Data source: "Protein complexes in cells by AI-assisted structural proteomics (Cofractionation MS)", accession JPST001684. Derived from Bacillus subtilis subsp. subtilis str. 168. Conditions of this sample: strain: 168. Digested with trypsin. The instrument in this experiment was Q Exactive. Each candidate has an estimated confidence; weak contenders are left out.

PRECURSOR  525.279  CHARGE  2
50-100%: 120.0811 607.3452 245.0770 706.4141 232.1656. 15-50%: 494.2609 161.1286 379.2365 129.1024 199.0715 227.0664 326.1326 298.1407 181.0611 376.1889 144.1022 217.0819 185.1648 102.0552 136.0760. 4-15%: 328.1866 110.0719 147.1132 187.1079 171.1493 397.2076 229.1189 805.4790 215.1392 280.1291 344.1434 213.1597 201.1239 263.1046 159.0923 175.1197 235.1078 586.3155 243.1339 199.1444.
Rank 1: no confident match